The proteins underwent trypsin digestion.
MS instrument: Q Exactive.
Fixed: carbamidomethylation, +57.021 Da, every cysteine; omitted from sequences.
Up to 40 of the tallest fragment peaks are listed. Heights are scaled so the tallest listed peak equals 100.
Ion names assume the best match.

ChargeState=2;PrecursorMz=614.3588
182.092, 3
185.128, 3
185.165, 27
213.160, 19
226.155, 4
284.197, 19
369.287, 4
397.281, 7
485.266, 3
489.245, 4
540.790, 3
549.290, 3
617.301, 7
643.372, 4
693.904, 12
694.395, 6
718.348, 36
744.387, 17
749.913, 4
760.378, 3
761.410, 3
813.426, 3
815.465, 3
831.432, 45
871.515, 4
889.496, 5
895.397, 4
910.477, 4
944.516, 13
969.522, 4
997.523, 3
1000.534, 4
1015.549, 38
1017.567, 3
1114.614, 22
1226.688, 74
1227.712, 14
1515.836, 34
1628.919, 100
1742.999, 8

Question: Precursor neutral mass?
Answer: That works out to 1226.703 Da: (m/z − 1.00728) × 2.

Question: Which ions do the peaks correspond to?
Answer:
  831.432 y7
  1015.549 y9
  718.348 y6
  185.165 a2
  1114.614 y10
  284.197 b3
  213.160 b2
  1227.712 precursor
  944.516 y8
  617.301 y5
  397.281 b4
  489.245 y4
  369.287 a4
  813.426 y7-H2O
  185.128 internal AL

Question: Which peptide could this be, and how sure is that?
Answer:
1. LVALLTQENAR | very strong, 99%

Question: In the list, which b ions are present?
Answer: b2, b3 and b4.